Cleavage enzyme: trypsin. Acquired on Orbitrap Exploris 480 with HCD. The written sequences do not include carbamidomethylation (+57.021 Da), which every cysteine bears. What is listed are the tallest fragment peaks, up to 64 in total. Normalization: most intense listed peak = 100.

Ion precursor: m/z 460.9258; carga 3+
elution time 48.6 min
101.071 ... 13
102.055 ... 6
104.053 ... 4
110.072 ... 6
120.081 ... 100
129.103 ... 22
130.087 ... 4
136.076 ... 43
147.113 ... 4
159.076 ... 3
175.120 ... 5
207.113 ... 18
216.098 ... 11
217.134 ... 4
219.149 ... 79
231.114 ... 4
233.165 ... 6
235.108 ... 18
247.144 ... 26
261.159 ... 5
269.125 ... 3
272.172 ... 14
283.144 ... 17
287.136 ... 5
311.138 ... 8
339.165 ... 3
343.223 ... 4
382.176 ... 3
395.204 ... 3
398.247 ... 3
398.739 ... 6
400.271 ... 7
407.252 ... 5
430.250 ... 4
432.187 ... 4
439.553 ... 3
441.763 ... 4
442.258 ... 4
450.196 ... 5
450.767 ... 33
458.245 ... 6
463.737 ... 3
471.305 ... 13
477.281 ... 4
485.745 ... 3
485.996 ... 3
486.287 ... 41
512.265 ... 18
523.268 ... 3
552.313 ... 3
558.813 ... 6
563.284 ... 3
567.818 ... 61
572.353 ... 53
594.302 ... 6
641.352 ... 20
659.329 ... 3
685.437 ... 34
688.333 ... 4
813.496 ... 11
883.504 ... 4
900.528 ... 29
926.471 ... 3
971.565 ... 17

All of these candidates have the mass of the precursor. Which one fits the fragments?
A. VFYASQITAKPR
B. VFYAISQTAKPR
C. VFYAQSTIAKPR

(A)

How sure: secure
Matched peaks:
| m/z | ion |
|---|---|
| 101.071 | immonium Q |
| 120.081 | immonium F |
| 136.076 | immonium Y |
| 159.076 | internal AS |
| 175.120 | y1 |
| 207.113 | internal YA-CO |
| 216.098 | internal SQ |
| 219.149 | a2 |
| 235.108 | internal YA |
| 247.144 | b2 |
| 269.125 | internal ASQ-H2O |
| 272.172 | y2 |
| 283.144 | internal FY-CO |
| 287.136 | internal ASQ |
| 311.138 | internal FY |
| 343.223 | y6++ |
| 382.176 | internal FYA |
| 398.247 | y7-H2O++ |
| 398.739 | y7-NH3++ |
| 400.271 | y3 |
| 407.252 | y7++ |
| 441.763 | y8-H2O++ |
| 442.258 | y8-NH3++ |
| 450.196 | internal YASQ |
| 450.767 | y8++ |
| 471.305 | y4 |
| 477.281 | y9-H2O++ |
| 486.287 | y9++ |
| 558.813 | y10-H2O++ |
| 567.818 | y10++ |
| 572.353 | y5 |
| 641.352 | y11++ |
| 685.437 | y6 |
| 813.496 | y7 |
| 883.504 | y8-NH3 |
| 900.528 | y8 |
| 971.565 | y9 |